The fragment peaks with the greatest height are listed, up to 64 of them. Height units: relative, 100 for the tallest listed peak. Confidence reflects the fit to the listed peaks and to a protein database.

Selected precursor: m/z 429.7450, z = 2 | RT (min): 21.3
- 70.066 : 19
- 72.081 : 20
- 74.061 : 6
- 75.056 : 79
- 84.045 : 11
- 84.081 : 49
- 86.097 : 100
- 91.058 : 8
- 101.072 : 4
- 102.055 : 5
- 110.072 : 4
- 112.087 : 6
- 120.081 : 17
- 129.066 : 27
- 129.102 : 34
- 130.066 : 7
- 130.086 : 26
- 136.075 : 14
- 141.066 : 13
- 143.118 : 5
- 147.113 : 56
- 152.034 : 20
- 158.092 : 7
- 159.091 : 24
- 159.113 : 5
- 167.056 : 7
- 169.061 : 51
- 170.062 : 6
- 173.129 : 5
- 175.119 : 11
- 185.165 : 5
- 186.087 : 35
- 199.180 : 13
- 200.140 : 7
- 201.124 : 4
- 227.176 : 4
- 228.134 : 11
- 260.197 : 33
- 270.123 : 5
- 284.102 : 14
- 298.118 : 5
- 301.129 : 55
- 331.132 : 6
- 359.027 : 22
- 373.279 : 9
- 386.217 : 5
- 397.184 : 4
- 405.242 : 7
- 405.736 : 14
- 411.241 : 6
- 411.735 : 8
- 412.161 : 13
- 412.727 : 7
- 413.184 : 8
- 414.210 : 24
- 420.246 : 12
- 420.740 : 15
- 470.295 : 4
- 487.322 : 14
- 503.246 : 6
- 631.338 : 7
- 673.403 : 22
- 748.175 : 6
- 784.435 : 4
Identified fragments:
* 147.113 = y1
* 260.197 = y2
* 373.279 = y3
* 487.322 = y4
* 673.403 = y5
* 186.087 = b2
* 129.102 = y1-H2O
* 130.086 = y1-NH3
* 470.295 = y4-NH3
* 784.435 = y6-NH3
* 169.061 = b2-NH3
* 158.092 = a2
* 420.740 = prec-H2O 2+
* 414.210 = internal WNI
* 84.045 = Imm-Q-NH3
* 84.081 = Imm-K-NH3
* 86.097 = Imm-L/I
* 101.072 = Imm-Q
* 159.091 = Imm-W
* 170.062 = b2-NH3 isotope
Best hit: GQWNIIK - near certain
Share of listed intensity explained: 50%
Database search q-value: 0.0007
From protein: E3 ubiquitin-protein ligase linker protein MMS1 (MMS1, Q06211)
Species: Saccharomyces cerevisiae
Observed mass: 857.475 Da

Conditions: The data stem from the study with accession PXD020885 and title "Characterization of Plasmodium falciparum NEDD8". Sample species: Saccharomyces cerevisiae. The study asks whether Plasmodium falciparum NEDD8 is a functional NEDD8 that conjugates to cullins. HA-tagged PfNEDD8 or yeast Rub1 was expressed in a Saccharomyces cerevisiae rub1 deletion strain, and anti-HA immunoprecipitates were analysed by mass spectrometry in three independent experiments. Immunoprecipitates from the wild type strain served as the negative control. Conditions of this sample: strain: BY4741; material: anti-HA immunoprecipitate of cell lysate; genotype: rub1 deletion expressing HA-tagged yeast Rub1; treatment: anti-HA immunoprecipitation; medium: YPD; extract: in-gel tryptic digest. The protease used was trypsin. Fragmentation: HCD; instrument: Q Exactive HF.